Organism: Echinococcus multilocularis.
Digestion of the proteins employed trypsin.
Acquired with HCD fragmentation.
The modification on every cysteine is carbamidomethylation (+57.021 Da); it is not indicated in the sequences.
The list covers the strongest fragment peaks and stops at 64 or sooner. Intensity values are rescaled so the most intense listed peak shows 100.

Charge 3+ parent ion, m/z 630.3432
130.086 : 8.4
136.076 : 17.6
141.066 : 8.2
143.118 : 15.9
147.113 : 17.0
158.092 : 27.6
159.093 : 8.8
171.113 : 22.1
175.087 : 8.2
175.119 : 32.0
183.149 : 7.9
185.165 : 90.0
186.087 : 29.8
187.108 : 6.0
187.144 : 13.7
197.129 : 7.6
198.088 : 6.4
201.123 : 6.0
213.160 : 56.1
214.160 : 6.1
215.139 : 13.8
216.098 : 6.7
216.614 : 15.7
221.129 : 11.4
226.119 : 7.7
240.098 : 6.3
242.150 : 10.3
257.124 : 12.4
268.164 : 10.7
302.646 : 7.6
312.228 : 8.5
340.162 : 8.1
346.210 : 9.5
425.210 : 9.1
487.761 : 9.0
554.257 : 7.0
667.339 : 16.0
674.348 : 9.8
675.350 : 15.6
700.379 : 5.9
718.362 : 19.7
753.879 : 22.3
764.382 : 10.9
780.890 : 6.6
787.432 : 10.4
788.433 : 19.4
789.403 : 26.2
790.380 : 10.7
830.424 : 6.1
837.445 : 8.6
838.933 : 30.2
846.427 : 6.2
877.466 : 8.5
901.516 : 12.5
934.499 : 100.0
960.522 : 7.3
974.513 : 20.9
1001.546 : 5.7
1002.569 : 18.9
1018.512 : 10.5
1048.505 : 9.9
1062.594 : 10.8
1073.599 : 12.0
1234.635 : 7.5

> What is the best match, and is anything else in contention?
1. VIVAASNGDKPGILEYSR [secure, 99%]

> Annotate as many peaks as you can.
{"175.119": "y_1 +R", "425.210": "y_3 +YS", "554.257": "y_4 +E", "667.339": "y_5 +L", "837.445": "y_7 +GI", "934.499": "y_8 +P", "1062.594": "y_9 +K", "1234.635": "y_11 +GD", "718.362": "y_13++ +SN", "753.879": "y_14++ +A", "789.403": "y_15++ +A", "838.933": "y_16++ +V", "213.160": "b_2 +VI", "312.228": "b_3 +V", "158.092": "y_1-NH3", "780.890": "y_15-NH3++", "830.424": "y_16-NH3++", "185.165": "a_2", "143.118": "int(VA-CO)", "171.113": "int(VA)", "242.150": "int(VAA)", "268.164": "int(PGI)", "136.076": "Y immonium"}

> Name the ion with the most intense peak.
m/z 934.499 is y_8: the last 8 residues (PGILEYSR), charge 1+.

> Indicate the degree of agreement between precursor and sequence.
With a calculated m/z of 630.3424, the error comes to +1.2 ppm.

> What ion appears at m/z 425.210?
The m/z 425.210 peak is y_3, meaning the last 3 residues (YSR), charge 1+.

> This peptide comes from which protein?
ABC domain containing protein kinase (EmuJ_000395100, A0A068XX04), residues 422 to 439.